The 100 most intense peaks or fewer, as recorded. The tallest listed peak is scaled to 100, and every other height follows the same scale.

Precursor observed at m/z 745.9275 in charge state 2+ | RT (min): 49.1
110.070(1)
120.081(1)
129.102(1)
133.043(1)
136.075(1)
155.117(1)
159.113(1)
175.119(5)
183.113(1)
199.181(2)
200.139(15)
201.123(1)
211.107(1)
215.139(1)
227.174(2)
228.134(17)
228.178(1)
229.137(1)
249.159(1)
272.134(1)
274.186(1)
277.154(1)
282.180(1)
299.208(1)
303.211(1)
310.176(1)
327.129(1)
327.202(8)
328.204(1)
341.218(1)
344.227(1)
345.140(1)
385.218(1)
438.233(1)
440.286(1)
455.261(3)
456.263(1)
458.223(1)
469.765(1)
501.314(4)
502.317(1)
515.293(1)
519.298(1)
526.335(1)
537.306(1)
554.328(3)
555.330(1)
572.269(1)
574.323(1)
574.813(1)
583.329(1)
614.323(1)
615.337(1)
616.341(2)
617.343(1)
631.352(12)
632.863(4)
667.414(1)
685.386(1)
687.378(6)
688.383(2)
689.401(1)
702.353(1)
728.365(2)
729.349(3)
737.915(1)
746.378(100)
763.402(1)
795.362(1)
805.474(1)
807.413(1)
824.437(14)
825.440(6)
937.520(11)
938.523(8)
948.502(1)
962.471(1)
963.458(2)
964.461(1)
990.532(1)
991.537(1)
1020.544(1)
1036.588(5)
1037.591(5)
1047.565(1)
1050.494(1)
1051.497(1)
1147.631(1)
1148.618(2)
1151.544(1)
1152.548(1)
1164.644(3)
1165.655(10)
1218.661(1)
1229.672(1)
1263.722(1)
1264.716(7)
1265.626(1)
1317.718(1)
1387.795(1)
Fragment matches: y1 (175.119) | y2 (274.186) | y4 (501.314) | y5 (616.341) | y6 (687.378) | y7 (824.437) | y8 (937.520) | y9 (1036.588) | y10 (1164.644) | y11 (1263.722) | b2 (228.134) | b3 (327.202) | b4 (455.261) | b5 (554.328) | b6 (667.414) | b9 (990.532) | y7-NH3 (807.413) | b2-NH3 (211.107) | b3-NH3 (310.176) | b4-NH3 (438.233) | b5-NH3 (537.306) | a2 (200.139) | a3 (299.208) | a5 (526.335) | int IVQ (341.218) | int IVQV (440.286) | immonium H (110.070) | b2 M+1 (229.137) | b3 M+1 (328.204) | b4 M+1 (456.263) | y4 M+1 (502.317) | b5 M+1 (555.330) | y5 M+1 (617.343) | y6 M+1 (688.383) | y7 M+1 (825.440) | y8 M+1 (938.523) | y9 M+1 (1037.591)
Best match: NIVQVLHADNIVR, 0.99
Molecular formula: C65H111N21O19; Bond coverage: 10 of 12; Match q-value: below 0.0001; Taxon: Sordaria macrospora

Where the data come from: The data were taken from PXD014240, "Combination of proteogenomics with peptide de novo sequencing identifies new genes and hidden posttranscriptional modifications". The analysed material came from Sordaria macrospora. The sample: strain: R19027 (wild type); genotype: wild type; genome: PRJNA391581; material: mycelium; time: 7 days; medium: BMM liquid medium; method: trypsin digestion, pH 8. The protease used was trypsin.